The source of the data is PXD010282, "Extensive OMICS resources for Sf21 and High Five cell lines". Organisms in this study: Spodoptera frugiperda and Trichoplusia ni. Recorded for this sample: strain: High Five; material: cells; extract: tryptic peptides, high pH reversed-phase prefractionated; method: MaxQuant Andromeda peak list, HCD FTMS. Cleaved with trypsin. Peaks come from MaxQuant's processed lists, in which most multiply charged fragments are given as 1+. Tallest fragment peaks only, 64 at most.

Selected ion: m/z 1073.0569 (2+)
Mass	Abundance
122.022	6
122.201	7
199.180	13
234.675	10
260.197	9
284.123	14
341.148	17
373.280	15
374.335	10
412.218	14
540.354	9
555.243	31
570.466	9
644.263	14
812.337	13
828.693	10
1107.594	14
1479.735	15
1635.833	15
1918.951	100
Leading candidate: ILPGEGVDQEYDNTIQLIK
Certainty: 0.90
Molecular formula: C95H153N23O33 | Calculated monoisotopic mass: 2144.1001 Da | Precursor error: -0.4 ppm | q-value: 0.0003 | Organism: Trichoplusia ni | Precursor neutral mass: 2144.099 Da | Residues the ladder does not order: P3-E5, G6-V7, D8-E10, Y11-Q16, I18-K19
Ion assignments: 1918.951 -> y17, 555.243 -> int PGEGVD, 341.148 -> int PGEG, 373.280 -> y3, 1479.735 -> y12, 1635.833 -> y14, 284.123 -> int PGE, 1107.594 -> y9, 199.180 -> a2, 260.197 -> y2